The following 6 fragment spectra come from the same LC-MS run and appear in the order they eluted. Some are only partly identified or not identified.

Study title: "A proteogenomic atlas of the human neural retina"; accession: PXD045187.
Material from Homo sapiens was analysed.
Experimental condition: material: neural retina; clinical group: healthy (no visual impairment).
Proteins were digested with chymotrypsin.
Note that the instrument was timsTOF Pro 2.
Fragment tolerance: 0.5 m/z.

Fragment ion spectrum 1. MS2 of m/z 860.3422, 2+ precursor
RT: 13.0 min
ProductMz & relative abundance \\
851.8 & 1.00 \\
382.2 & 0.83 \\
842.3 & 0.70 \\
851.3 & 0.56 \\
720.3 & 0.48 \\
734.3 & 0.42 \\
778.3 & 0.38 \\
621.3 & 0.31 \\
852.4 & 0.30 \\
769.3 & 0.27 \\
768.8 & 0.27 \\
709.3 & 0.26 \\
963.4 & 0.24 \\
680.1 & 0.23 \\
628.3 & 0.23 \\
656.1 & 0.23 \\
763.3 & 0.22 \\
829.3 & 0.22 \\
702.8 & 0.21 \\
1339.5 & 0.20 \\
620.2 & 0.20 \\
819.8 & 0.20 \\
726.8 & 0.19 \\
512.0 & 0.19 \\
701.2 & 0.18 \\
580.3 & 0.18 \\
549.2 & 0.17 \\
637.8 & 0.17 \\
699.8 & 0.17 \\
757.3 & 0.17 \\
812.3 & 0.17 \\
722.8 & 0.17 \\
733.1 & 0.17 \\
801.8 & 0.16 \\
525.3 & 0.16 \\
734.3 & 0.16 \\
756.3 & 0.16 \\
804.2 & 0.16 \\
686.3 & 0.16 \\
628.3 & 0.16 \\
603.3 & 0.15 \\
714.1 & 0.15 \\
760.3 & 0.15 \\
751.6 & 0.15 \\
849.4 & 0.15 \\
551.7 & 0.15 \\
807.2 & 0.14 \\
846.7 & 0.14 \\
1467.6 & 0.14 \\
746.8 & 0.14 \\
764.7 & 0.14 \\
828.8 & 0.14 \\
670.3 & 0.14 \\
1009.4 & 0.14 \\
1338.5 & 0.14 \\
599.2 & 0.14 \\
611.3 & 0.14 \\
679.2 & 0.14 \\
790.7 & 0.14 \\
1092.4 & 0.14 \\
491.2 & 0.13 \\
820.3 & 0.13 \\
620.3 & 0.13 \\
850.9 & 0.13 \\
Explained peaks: no assignments
ID: not identified
Measured neutral mass: 1718.670 Da

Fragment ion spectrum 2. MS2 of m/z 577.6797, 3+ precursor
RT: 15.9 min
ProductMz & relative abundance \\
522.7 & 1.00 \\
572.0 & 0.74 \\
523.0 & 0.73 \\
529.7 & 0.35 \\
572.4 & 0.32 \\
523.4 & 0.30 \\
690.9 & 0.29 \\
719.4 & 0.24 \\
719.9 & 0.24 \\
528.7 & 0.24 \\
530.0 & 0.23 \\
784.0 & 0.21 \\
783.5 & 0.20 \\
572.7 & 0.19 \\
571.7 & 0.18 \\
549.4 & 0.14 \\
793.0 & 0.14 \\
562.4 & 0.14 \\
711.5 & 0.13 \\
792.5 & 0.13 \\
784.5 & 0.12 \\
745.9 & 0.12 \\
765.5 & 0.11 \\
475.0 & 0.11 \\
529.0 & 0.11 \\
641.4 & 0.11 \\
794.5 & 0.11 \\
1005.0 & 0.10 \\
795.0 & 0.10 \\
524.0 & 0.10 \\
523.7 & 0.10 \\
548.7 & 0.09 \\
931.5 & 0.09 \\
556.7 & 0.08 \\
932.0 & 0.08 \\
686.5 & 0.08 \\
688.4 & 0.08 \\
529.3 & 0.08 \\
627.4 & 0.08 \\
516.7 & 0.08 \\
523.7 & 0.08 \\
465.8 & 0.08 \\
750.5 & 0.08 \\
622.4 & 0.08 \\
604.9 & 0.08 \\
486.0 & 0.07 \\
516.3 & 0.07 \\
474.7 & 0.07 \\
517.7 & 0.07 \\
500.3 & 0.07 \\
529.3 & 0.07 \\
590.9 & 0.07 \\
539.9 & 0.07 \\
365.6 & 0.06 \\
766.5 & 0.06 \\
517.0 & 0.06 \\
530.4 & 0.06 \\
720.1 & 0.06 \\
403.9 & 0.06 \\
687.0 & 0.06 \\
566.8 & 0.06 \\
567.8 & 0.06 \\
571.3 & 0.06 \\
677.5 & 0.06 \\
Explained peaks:
  549.4 y5
  677.5 y6
  465.8 y8²⁺
  522.7 y9²⁺
  622.4 y11²⁺
  686.5 y12²⁺
  750.5 y14²⁺
  529.7 y15³⁺
  688.4 b8
  641.4 b13²⁺
  690.9 b14²⁺
  719.4 b15²⁺
  571.3 b7-H2O
  783.5 b16²⁺ or b9-H2O
ID: SGSGAKTVIPRKVVGKF (confidence 0.99)
Mods: none
Error: -1.7 ppm
Explained intensity: 29%
Backbone bonds with an ion: 11 of 16
Source protein: Cytosolic non-specific dipeptidase (CNDP2, Q96KP4)
Position in protein: 324-340
Measured neutral mass: 1730.017 Da
Order taken from the database: S1-G2, G4-A5, T7-V8, P10-R11, K16-F17

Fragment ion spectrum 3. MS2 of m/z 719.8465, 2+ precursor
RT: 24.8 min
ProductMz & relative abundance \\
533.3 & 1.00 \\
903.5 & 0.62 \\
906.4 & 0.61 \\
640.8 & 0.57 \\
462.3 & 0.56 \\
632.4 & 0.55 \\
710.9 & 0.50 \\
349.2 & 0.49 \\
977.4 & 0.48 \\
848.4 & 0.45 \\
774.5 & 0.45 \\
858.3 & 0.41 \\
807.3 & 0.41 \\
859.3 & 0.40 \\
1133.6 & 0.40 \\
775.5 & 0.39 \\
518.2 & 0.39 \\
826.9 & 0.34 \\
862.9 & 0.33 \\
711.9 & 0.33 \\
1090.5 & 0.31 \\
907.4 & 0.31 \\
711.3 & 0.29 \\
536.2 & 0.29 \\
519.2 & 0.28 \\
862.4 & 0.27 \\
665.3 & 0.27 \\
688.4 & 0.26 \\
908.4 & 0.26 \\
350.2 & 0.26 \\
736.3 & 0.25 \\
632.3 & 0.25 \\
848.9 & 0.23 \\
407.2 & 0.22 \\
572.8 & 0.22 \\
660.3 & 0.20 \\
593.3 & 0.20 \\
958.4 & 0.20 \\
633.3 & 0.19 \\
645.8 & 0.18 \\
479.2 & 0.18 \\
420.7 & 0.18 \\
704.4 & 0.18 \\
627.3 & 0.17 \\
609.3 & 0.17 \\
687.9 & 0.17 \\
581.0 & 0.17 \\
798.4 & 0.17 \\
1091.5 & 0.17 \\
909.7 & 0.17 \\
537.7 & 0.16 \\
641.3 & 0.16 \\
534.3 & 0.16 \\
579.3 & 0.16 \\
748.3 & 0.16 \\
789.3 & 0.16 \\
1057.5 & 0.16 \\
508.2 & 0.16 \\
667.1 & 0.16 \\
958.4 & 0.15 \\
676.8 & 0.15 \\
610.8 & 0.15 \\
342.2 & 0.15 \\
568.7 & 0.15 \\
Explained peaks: no assignments
ID: unassigned
Measured neutral mass: 1437.678 Da

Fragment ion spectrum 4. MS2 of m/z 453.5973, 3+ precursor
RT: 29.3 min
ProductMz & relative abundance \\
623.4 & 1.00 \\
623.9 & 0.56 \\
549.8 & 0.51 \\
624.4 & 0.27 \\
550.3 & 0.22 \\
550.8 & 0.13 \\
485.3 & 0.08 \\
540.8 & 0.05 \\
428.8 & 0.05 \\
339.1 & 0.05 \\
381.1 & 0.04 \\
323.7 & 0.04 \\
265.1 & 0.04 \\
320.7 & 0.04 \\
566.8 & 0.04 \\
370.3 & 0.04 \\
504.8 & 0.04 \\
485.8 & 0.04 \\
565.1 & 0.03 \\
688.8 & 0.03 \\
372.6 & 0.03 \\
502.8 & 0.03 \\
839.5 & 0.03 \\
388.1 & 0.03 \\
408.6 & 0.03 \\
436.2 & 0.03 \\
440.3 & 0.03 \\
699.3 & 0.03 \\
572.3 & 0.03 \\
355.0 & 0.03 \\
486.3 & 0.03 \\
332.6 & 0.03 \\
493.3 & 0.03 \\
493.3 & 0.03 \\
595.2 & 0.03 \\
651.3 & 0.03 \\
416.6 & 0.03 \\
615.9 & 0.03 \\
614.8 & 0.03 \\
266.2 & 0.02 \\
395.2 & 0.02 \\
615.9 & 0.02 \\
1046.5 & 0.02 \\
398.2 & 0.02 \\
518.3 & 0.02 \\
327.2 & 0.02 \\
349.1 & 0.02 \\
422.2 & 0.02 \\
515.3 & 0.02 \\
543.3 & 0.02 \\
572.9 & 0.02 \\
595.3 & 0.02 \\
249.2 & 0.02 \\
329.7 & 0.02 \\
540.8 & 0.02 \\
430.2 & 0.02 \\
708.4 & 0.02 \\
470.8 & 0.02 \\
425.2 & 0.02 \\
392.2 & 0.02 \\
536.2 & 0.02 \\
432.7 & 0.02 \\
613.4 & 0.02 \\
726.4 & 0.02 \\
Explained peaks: no assignments
ID: unidentified
Measured neutral mass: 1357.770 Da

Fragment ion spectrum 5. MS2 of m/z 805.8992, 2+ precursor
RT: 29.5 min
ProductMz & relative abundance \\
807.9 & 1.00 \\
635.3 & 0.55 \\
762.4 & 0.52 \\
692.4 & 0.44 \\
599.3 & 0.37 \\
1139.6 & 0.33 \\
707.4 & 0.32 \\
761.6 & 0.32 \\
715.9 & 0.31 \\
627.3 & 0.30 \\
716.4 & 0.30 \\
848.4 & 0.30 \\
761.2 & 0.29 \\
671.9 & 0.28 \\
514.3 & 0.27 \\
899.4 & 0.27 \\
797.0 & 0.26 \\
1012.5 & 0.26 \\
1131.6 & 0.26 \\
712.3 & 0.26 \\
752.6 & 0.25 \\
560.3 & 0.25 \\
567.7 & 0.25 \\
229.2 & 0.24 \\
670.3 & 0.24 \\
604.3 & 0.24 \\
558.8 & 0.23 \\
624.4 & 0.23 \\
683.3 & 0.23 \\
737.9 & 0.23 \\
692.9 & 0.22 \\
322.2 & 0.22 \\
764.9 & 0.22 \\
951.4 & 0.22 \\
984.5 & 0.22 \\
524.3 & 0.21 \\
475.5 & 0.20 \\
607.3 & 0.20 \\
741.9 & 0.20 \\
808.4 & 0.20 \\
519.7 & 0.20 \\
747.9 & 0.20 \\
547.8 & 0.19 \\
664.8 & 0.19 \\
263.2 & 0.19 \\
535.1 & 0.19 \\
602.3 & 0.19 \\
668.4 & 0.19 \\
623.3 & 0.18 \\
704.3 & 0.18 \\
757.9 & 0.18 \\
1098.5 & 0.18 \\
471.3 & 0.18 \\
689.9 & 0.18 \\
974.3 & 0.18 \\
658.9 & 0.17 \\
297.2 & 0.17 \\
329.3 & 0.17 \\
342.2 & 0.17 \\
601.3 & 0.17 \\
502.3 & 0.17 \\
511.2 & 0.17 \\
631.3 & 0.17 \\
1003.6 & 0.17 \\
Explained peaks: no assignments
ID: unassigned
Measured neutral mass: 1609.784 Da

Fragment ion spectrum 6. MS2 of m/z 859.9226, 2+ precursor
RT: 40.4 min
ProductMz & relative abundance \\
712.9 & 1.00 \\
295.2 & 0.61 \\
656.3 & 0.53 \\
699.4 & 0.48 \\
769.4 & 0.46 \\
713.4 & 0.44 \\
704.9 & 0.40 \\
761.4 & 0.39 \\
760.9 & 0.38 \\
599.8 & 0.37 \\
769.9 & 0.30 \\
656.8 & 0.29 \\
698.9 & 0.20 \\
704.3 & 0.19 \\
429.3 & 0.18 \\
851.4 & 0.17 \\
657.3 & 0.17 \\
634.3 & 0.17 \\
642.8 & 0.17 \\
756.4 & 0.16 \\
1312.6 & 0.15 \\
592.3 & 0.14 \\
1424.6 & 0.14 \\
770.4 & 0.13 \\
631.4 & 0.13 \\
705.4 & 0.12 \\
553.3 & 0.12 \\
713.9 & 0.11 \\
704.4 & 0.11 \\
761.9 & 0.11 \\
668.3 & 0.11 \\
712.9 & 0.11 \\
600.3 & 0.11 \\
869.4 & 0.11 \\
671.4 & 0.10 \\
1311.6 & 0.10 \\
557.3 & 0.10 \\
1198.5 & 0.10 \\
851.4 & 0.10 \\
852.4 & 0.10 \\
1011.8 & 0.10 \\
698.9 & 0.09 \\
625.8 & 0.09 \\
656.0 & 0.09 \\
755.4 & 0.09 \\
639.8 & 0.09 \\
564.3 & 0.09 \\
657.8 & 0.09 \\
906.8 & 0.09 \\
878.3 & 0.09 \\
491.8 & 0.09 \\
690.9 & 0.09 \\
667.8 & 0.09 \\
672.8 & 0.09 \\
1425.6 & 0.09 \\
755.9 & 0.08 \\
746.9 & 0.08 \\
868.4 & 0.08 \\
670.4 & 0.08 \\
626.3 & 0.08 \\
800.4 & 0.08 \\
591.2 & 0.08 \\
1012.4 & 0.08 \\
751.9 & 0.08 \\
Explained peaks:
  295.2 y2
  851.4 y7
  429.3 b3
  592.3 b4
  868.4 b6
  491.8 b7²⁺
  1198.5 b9
  599.8 b9²⁺
  1311.6 b10
  656.3 b10²⁺
  1424.6 b11
  712.9 b11²⁺
  769.4 b12²⁺
  564.3 a4
  852.4 y7 M+1
  1425.6 b11 M+1
ID: WKNYFENTDILIY (confidence 0.99)
Mods: none
Error: -2.6 ppm
Explained intensity: 37%
Backbone bonds with an ion: 8 of 12
Source protein: ADP-ribosylation factor-like protein 3 (ARL3, P36405)
Position in protein: 78-90
Measured neutral mass: 1717.831 Da
Order taken from the database: W1-N3, F5-E6, T8-D9